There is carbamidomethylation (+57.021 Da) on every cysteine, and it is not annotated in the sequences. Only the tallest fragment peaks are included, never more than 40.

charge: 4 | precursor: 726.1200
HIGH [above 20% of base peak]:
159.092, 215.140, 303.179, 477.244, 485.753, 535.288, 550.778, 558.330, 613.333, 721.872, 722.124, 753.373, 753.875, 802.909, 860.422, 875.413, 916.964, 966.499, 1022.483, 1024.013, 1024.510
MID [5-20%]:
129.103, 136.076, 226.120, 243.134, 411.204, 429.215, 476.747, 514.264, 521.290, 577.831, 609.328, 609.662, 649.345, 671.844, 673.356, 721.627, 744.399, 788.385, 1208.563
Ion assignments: {"imm Y": 136.08, "internal IE-CO": 215.14, "internal IE": 243.13, "y_2": 303.18, "b_8-H2O^2": 476.75, "b_8-NH3^2": 477.24, "b_8^2": 485.75, "b_4": 514.26, "b_9^2": 535.29, "y_8^2": 550.78, "b_5": 613.33, "b_11^2": 649.35, "y_10^2": 671.84, "precursor-H2O^4": 721.63, "precursor-NH3^4": 721.87, "precursor-NH3^4 M+1": 722.12, "y_11^2": 753.37, "y_11^2 M+1": 753.88, "y_12^2": 802.91, "y_13^2": 860.42, "y_14^2": 916.96, "y_15^2": 966.50, "y_16^2": 1024.01, "y_16^2 M+1": 1024.51}
Putative peptide: EREVVNKDVLDVYIEHRLMMEQR
Estimated probability: 90%
Runners-up: none
Modifications: none; Molecular formula: C124H205N37O39S2; Precursor error: -4.4 ppm; Matched intensity: 69%; Bonds covered: 11 of 22; From protein: DNA replication licensing factor MCM7 (MCM7, P33993); Organism: Homo sapiens; Order not shown by the fragments: E1-V4, N6-K7, I14-E15, H16-E21, Q22-R23

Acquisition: Sample source (organism): Homo sapiens. Digest: trypsin. Fragmented by HCD.